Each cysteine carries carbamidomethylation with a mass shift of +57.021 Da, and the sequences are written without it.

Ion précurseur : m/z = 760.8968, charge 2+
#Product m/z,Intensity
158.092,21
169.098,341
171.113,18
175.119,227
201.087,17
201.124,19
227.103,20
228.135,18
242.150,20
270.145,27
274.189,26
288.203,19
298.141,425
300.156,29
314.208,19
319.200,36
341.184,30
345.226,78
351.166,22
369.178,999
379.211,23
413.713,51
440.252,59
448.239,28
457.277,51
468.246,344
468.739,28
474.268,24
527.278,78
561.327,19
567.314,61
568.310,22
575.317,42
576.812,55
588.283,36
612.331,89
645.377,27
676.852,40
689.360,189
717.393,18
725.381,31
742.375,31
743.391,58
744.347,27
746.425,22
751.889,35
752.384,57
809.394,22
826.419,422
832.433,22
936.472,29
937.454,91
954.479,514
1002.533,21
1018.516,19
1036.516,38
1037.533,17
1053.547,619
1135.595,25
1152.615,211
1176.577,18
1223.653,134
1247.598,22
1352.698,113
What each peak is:
- b4, 369.178
- y9, 1053.547
- y8, 954.479
- b3, 298.141
- y7, 826.419
- b5, 468.246
- b2, 169.098
- y1, 175.119
- y10, 1152.615
- y6, 689.360
- y11, 1223.653
- y12, 1352.698
- y8-NH3, 937.454
- y11^2+, 612.331
- y9^2+, 527.278
- y3, 345.226
- b6, 567.314
- a5, 440.252
- p-NH3^2+, 752.384
- y10^2+, 576.812
- y7^2+, 413.713
- y5, 575.317
- y12^2+, 676.852
- y9-NH3, 1036.516
- p-H2O^2+, 751.889
- a4, 341.184
- y8-H2O, 936.472
- int. EAV, 300.156
- y8-H2O^2+, 468.739
- a3, 270.145
- y2, 274.189
- y10-NH3, 1135.595
- y4, 474.268
- y7-NH3, 809.394
- b4-H2O, 351.166
- b12, 1247.598
- b8, 832.433
- y1-NH3, 158.092
- b11, 1176.577
- int. VQ, 228.135
- int. AV, 171.113
- int. AE, 201.087
Putative IDs:
1. [Delta:H(2)C(2)]-AAEAVVQHNTEAVR, probability 0.80
2. other, probability 0.20

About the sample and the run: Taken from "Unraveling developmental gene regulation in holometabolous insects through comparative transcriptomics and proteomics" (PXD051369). Species of origin: Bombyx mori. The sample: material: whole animal; time: pupa, day 3 post-pupation; stage: pupa. The digest was prepared with trypsin. Acquisition details: instrument Orbitrap Exploris 480, fragmentation HCD.